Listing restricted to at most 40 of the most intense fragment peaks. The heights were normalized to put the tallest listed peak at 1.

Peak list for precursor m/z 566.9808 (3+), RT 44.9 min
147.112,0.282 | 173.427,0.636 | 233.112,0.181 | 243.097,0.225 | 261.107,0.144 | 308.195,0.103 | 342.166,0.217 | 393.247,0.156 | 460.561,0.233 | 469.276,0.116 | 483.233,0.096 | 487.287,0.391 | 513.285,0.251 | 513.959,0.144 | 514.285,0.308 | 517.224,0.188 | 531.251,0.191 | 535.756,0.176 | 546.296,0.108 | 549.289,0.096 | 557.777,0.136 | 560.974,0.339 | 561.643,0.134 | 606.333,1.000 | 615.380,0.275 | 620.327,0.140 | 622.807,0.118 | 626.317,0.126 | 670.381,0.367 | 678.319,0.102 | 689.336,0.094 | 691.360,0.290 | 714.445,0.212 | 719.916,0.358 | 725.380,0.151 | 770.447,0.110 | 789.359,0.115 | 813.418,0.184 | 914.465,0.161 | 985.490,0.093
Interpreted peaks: -
Putative IDs: unassigned

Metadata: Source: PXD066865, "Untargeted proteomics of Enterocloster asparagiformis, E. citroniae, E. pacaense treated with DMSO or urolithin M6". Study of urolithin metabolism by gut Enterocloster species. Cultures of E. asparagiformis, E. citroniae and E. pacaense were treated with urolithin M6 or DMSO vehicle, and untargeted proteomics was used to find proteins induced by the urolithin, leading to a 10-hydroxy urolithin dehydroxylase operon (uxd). Experimental condition: material: cell lysate; treatment: vehicle (DMSO); time: 4 h. Peptides were generated by digestion with trypsin. The experiment used Orbitrap Fusion as its mass spectrometer.